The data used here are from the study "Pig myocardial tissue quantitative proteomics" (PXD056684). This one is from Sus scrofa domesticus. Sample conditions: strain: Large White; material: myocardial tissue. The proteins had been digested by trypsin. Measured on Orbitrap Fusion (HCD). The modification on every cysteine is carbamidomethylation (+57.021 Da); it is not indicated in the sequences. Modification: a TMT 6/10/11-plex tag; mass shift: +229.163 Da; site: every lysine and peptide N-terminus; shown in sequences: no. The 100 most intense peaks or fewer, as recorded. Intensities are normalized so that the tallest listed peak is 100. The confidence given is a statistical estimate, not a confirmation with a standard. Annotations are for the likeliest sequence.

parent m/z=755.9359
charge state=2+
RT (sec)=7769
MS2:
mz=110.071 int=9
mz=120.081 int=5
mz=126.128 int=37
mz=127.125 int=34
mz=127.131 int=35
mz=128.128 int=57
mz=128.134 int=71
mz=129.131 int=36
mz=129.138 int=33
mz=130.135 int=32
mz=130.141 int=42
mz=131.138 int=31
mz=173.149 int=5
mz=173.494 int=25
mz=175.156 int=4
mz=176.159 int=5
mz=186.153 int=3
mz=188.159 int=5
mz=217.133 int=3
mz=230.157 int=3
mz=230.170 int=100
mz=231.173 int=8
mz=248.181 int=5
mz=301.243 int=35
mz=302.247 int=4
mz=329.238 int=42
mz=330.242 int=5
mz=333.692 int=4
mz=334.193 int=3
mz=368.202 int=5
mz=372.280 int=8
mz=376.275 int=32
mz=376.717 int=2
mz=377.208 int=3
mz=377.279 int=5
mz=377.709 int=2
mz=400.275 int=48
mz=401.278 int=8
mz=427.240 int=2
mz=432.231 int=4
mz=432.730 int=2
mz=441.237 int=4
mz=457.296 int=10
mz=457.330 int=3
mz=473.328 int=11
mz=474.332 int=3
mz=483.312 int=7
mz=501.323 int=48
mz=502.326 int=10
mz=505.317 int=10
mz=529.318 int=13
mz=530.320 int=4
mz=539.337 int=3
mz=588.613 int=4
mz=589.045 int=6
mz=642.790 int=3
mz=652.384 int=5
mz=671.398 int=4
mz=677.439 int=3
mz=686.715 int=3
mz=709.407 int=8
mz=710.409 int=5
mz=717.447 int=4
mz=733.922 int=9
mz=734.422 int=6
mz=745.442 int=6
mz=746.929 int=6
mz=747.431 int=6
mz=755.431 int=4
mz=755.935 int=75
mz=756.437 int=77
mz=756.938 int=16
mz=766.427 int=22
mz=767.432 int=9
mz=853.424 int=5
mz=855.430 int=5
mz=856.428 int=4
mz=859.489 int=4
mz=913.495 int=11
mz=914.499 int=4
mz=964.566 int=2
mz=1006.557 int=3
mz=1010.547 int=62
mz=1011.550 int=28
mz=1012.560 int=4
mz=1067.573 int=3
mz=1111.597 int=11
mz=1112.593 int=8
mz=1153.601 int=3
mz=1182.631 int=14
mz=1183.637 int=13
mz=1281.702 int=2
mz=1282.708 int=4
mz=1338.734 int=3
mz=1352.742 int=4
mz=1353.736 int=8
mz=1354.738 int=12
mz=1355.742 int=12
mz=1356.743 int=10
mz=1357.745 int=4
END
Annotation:
- 376.275: y1
- 505.317: y2
- 652.384: y3
- 709.407: y4
- 766.427: y5
- 913.495: y6
- 1010.547: y7
- 1111.597: y8
- 1182.631: y9
- 329.238: b1
- 400.275: b2
- 501.323: b3
- 745.442: b5
- 859.489: b7
- 1006.557: b8
- 483.312: b3-H2O
- 301.243: a1
- 372.280: a2
- 473.328: a3
- 717.447: a5
- 746.929: p-H2O^2
- 755.935: p^2
- 120.081: imm. F
- 230.170: tag ion
- 126.128: reporter
- 127.125: reporter
- 127.131: reporter
- 128.128: reporter
- 128.134: reporter
- 129.131: reporter
- 129.138: reporter
- 130.135: reporter
- 130.141: reporter
- 131.138: reporter
- 231.173: tag ion M+1
- 302.247: a1 M+1
- 330.242: b1 M+1
- 377.279: y1 M+1
- 401.278: b2 M+1
- 474.332: a3 M+1
- 502.326: b3 M+1
- 710.409: y4 M+1
- 747.431: p-H2O^2 M+1
- 756.437: p^2 M+1
- 756.938: p^2 M+2
- 767.432: y5 M+1
- 914.499: y6 M+1
- 1011.550: y7 M+1
- 1012.560: y7 M+2
- 1112.593: y8 M+1
- 1183.637: y9 M+1
Best candidate: VATPFGGFEK, 99%
PTMs: only the fixed ones
Calculated mass: 1509.8597 Da
Precursor error: -1.6 ppm
Bonds covered: 9 of 9
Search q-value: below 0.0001
Measured neutral mass: 1509.857 Da